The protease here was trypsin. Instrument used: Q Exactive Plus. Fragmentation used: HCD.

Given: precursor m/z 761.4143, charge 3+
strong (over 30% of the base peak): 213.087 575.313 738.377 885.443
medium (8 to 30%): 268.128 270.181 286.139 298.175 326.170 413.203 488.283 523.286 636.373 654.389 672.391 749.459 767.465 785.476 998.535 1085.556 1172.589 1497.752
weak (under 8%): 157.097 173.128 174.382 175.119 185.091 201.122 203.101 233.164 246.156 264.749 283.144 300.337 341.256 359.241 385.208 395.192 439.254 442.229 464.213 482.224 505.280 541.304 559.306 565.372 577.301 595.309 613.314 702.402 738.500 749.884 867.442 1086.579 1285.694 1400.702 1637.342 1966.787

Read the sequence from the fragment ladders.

The precursor sits at m/z 761.4143 with charge 3+, so the neutral mass is 2281.221 Da.

y ladder from the C-terminus, baseline water + proton = 19.018:
y1 175.119: +156.101 = R
y2 246.156: +71.037 = A
y3 359.241: +113.085 = L/I
y4 488.283: +129.042 = E
y5 575.313: +87.030 = S
y6 738.377: +163.064 = Y
y7 885.443: +147.066 = F
y8 998.535: +113.092 = L/I
y9 1085.556: +87.021 = S
y10 1172.589: +87.033 = S
y12 1400.702: +228.113 = possibly D + L/I, or E + V, or M + P (order not shown)
y13 1497.752: +97.050 = P
What remains between the final y ion and the whole peptide (MH+)? 784.48 = an unresolved gap

The b ions, taken from the N-terminus, build up from a proton (1.007):
b2 203.101: +202.094 = possibly A + M, or T + T (order not shown)
b? 559.306: +356.205 = an unresolved gap
b? 672.391: +113.085 = L/I
b? 785.476: +113.085 = L/I

That gives [202.094 Da][356.205 Da]LLP[228.113 Da]SSLFYSELAR; these steps do not settle the rest. L is written for L/I.

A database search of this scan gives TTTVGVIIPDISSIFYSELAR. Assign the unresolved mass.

TT weighs 202.095, for the gap of 202.094.
TVGV weighs 356.206, for the gap of 356.205.
DI weighs 228.111, for the gap of 228.113.
Whole peptide: calculated 2281.221 Da, measured 2281.221.

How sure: firm, 99%
Fragment annotation: 157.097 (int VG), 173.128 (int TV-CO), 175.119 (y1), 185.091 (b2-H2O), 201.122 (int TV), 203.101 (b2), 213.087 (int PD), 246.156 (y2), 270.181 (int GVI), 286.139 (b3-H2O), 326.170 (int IPD), 359.241 (y3), 385.208 (b4-H2O), 413.203 (int PDIS), 439.254 (int IIPD), 442.229 (b5-H2O), 488.283 (y4), 541.304 (b6-H2O), 559.306 (b6), 575.313 (y5), 613.314 (int PDISSI), 654.389 (b7-H2O), 672.391 (b7), 738.377 (y6), 767.465 (b8-H2O), 785.476 (b8), 867.442 (y7-H2O), 885.443 (y7), 998.535 (y8), 1085.556 (y9), 1172.589 (y10), 1400.702 (y12), 1497.752 (y13)